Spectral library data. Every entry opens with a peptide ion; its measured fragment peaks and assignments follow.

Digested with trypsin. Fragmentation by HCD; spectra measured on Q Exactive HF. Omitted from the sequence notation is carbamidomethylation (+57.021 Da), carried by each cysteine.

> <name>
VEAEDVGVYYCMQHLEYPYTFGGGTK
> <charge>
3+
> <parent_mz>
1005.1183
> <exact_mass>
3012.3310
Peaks
m/z 211.1449 I 71
m/z 217.0823 I 164
m/z 221.0930 I 65
m/z 227.1027 I 104
m/z 228.1353 I 89
m/z 229.1189 I 999 b2
m/z 230.1180 I 78
m/z 244.6387 I 79
m/z 248.1609 I 67 y2
m/z 253.1171 I 155
m/z 256.1309 I 125
m/z 261.1221 I 64
m/z 266.1512 I 163
m/z 284.1618 I 122
m/z 298.1748 I 84
m/z 300.1566 I 394 b3
m/z 300.1902 I 101
m/z 312.1180 I 82 internal-EAE-H2O
m/z 316.1144 I 410 internal-AED
m/z 322.1391 I 70
m/z 330.1300 I 77 internal-EAE
m/z 338.1823 I 394
m/z 341.2175 I 81
m/z 362.2048 I 105 y4
m/z 415.1870 I 91
m/z 419.2258 I 410 y5
m/z 427.1438 I 137
m/z 444.2834 I 256
m/z 445.1571 I 136 internal-EAED
m/z 451.1860 I 65
m/z 486.2339 I 94
m/z 487.1648 I 95 internal-YYC
m/z 499.2082 I 72
m/z 505.2346 I 68
m/z 516.2330 I 72 a5
m/z 543.2610 I 77 internal-HLEY
m/z 544.2234 I 171 b5
m/z 545.3329 I 120
m/z 566.2937 I 222 y6
m/z 598.2706 I 71
m/z 609.2964 I 73
m/z 643.2911 I 113 b6
m/z 663.2870 I 69
m/z 667.3409 I 220 y7
m/z 668.3344 I 67
m/z 692.3658 I 65
m/z 703.3398 I 80
m/z 708.3956 I 90
m/z 709.3769 I 156
m/z 711.8681 I 77
m/z 714.8218 I 105
m/z 720.3765 I 86
m/z 813.4217 I 69
m/z 817.1323 I 72
m/z 822.4305 I 96
m/z 824.4215 I 87
m/z 847.4031 I 156
m/z 906.4486 I 106
m/z 909.4346 I 84 y9-H2O
m/z 927.4619 I 780 y9
m/z 944.9170 I 122 y16(2+)
m/z 945.4333 I 99
m/z 997.4337 I 154
m/z 1010.5777 I 113
m/z 1026.4573 I 102 y17(2+)
m/z 1026.9573 I 170 y17(2+) M+1
m/z 1055.4679 I 115
m/z 1057.4792 I 79
m/z 1090.5264 I 331 y10
m/z 1107.9908 I 295 y18(2+)
m/z 1120.5826 I 96
m/z 1125.4458 I 90
m/z 1152.4855 I 81
m/z 1153.5092 I 159
m/z 1186.0314 I 259 y20(2+)
m/z 1186.5225 I 496
m/z 1189.5784 I 89
m/z 1210.6221 I 102
m/z 1219.5632 I 258 y11
m/z 1221.6312 I 267
m/z 1236.0674 I 165
m/z 1246.6924 I 119
m/z 1247.6951 I 143
m/z 1281.5580 I 74
m/z 1282.5396 I 109
m/z 1293.5829 I 139
m/z 1300.5264 I 262
m/z 1301.5499 I 157
m/z 1332.6637 I 164 y12
m/z 1333.6498 I 183
m/z 1357.5854 I 92 y23(2+)
m/z 1394.1205 I 126
m/z 1417.7499 I 259
m/z 1422.7122 I 196
m/z 1423.6952 I 105
m/z 1444.6062 I 108
m/z 1445.6317 I 87
m/z 1469.7086 I 189 y13
m/z 1643.8499 I 116
m/z 2281.1685 I 80
P(correct): 99%